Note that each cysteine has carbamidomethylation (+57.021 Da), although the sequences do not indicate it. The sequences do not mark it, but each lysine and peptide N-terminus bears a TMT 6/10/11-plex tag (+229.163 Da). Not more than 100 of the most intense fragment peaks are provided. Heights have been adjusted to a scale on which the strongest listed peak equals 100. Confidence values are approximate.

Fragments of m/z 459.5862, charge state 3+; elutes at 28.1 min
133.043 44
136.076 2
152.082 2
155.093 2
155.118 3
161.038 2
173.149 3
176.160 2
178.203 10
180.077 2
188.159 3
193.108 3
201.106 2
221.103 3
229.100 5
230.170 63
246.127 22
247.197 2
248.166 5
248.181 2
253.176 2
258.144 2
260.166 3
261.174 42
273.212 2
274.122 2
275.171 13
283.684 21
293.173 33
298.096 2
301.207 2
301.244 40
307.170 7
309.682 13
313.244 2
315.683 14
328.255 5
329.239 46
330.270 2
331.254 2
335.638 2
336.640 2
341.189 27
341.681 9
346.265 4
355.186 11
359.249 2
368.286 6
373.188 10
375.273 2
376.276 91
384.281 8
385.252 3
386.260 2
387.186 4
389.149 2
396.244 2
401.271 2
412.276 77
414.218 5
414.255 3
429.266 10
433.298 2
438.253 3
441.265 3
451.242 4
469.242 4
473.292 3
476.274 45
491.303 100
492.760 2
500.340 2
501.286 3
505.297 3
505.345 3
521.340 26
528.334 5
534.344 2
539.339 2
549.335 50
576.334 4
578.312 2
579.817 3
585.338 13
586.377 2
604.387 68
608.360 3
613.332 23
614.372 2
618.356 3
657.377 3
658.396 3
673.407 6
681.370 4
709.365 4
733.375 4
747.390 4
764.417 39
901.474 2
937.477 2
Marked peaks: 376.276 is y1 +K, 491.303 is y2 +D, 604.387 is y3 +L, 764.417 is y4 +C, 901.474 is y5 +H, 451.242 is y5^2, 329.239 is b1 +V, 476.274 is b2 +M(+15.99), 613.332 is b3 +H, 307.170 is b3^2, 387.186 is b4^2 +C, 359.249 is y1-NH3, 473.292 is y2-H2O, 586.377 is y3-H2O, 747.390 is y4-NH3, 412.276 is b2-CH4SO, 549.335 is b3-CH4SO, 709.365 is b4-CH4SO, 937.477 is b6-CH4SO, 301.244 is a1, 585.338 is a3, 438.253 is precursor-CH4SO^3, 246.127 is internal-CL-CO, 274.122 is internal-CL, 298.096 is internal-HC, 389.149 is internal-CLD, 133.043 is imm C(cam), 230.170 is whole tag
Likeliest peptide: VM(+15.99)HCLDK (99%)
Mods: oxidation on M2 | Theoretical neutral mass: 1375.7358 Da | Mass error: +0.7 ppm | Share of listed intensity explained: 65% | Cleavages seen: 6 of 6 | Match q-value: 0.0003 | Measured neutral mass: 1375.737 Da

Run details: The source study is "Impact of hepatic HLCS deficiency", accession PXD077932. The sample was obtained from Mus musculus. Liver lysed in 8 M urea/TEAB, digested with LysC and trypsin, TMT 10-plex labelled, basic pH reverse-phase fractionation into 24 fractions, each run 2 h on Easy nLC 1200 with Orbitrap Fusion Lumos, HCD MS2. Conditions of this sample: run type: fraction series; material: liver; genotype: Hlcs floxed; time: 24 h fasted; tmt mix: eGFP-injected control and iCre-injected Hlcs liver knockout; fraction: 3. Protease for the digest: trypsin. Instrument = Orbitrap Fusion Lumos; fragmentation = HCD.